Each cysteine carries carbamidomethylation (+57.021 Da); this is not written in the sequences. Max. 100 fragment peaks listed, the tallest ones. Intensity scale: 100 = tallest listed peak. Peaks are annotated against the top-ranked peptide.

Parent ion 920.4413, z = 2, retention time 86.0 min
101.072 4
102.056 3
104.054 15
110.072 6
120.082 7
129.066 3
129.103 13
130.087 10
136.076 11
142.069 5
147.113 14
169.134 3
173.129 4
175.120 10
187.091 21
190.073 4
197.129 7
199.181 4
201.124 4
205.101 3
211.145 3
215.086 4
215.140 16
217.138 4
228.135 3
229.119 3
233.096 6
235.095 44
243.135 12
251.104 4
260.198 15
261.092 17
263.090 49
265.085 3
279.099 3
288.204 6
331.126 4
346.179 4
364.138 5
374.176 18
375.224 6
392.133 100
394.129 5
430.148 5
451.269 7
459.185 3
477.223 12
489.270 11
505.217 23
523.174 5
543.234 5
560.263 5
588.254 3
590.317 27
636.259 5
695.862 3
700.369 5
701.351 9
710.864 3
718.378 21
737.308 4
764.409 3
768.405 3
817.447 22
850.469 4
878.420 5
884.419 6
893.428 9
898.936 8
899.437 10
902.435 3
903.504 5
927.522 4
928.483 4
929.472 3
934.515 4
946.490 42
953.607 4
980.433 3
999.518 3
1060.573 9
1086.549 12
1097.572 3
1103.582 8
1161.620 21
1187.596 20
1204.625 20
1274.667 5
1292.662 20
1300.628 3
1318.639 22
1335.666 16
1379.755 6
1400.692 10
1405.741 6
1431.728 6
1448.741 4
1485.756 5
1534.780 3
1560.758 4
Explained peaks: 147.113 = y1 +K | 260.198 = y2 +L | 375.224 = y3 +D | 489.270 = y4 +N | 590.317 = y5 +T | 718.378 = y6 +Q | 817.447 = y7 +V | 946.490 = y8 +E | 1103.582 = y9 +R[Deamidated] | 1204.625 = y10 +T | 1335.666 = y11 +M | 1448.741 = y12 +I | 263.090 = b2 +MM | 392.133 = b3 +E | 505.217 = b4 +I | 636.259 = b5 +M | 737.308 = b6 +T | 129.103 = y1-H2O | 130.087 = y1-NH3 | 700.369 = y6-H2O | 701.351 = y6-NH3 | 928.483 = y8-H2O | 1086.549 = y9-NH3 | 1187.596 = y10-NH3 | 1318.639 = y11-NH3 | 1431.728 = y12-NH3 | 1560.758 = y13-NH3 | 235.095 = a2 | 364.138 = a3 | 477.223 = a4 | 201.124 = int. EV-CO | 205.101 = int. MT-CO | 215.086 = int. MT-H2O | 215.140 = int. EI-CO | 228.135 = int. VQ | 229.119 = int. EV | 233.096 = int. MT | 243.135 = int. EI | 261.092 = int. ME | 331.126 = int. TND | 346.179 = int. IMT | 374.176 = int. MEI | 459.185 = int. QTND | 101.072 = imm Q | 102.056 = imm E | 104.054 = imm M
Suggested sequence: MMEIMTR[Deamidated]EVQTNDLK (prob. 99%)
Monoisotopic mass: 1838.8576 Da
Precursor mass error: +5.7 ppm
Share of listed intensity explained: 68%
Protein match: Small ribosomal subunit protein eS1 (RPS3A, P61247)
Position in protein: 168-182
Measured neutral mass: 1838.868 Da
Stretches of unproven order: none

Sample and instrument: The analysed material came from Homo sapiens. The sample: material: saliva; clinical group: healthy. Peptides were produced with trypsin as the protease. Fragmentation method: HCD.